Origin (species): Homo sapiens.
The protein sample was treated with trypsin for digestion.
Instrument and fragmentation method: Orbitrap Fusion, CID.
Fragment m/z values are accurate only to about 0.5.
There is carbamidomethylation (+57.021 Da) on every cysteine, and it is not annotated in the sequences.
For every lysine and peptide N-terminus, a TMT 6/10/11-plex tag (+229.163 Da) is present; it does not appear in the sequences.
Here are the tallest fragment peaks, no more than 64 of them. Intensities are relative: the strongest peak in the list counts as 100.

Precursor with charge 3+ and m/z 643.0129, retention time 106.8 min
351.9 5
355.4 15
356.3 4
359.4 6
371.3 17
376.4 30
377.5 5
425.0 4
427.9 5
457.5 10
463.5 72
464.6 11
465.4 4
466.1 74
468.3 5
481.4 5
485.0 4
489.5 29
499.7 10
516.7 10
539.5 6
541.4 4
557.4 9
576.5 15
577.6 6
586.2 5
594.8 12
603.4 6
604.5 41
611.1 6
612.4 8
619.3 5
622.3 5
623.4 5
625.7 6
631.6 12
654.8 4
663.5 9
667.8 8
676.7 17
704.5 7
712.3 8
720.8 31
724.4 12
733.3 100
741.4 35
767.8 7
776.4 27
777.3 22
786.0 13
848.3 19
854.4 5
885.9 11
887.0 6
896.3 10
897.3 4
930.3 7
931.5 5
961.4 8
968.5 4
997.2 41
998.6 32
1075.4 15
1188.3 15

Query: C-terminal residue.
K, lysine.

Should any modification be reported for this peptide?
No modification to report.

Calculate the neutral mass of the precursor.
1926.017 Da, obtained as 3 × (m/z − 1.00728).

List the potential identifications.
TYESWTPEQISK (prob. 0.99)

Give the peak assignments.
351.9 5 unknown
355.4 15 unknown
356.3 4 unknown
359.4 6 y1-NH3
371.3 17 unknown
376.4 30 y1
377.5 5 y1 M+1
425.0 4 unknown
427.9 5 unknown
457.5 10 unknown
463.5 72 y2
464.6 11 y2 M+1
465.4 4 unknown
466.1 74 y6²⁺
468.3 5 unknown
481.4 5 unknown
485.0 4 unknown
489.5 29 unknown
499.7 10 b6²⁺
516.7 10 y7²⁺
539.5 6 unknown
541.4 4 unknown
557.4 9 unknown
576.5 15 y3
577.6 6 y3 M+1
586.2 5 unknown
594.8 12 unknown
603.4 6 unknown
604.5 41 unknown
611.1 6 unknown
612.4 8 b8²⁺
619.3 5 unknown
622.3 5 unknown
623.4 5 unknown
625.7 6 unknown
631.6 12 unknown
654.8 4 unknown
663.5 9 unknown
667.8 8 unknown
676.7 17 b9²⁺
704.5 7 y4
712.3 8 unknown
720.8 31 unknown
724.4 12 unknown
733.3 100 b10²⁺
741.4 35 unknown
767.8 7 unknown
776.4 27 b11²⁺
777.3 22 unknown
786.0 13 unknown
848.3 19 unknown
854.4 5 unknown
885.9 11 unknown
887.0 6 unknown
896.3 10 unknown
897.3 4 unknown
930.3 7 unknown
931.5 5 unknown
961.4 8 unknown
968.5 4 unknown
997.2 41 unknown
998.6 32 unknown
1075.4 15 unknown
1188.3 15 unknown

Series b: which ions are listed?
b6, b8, b9, b10 and b11.

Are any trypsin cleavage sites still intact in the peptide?
No.

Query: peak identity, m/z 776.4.
The peak at m/z 776.4 belongs to b11²⁺, i.e. the first 11 residues (TYESWTPEQIS), charge 2+.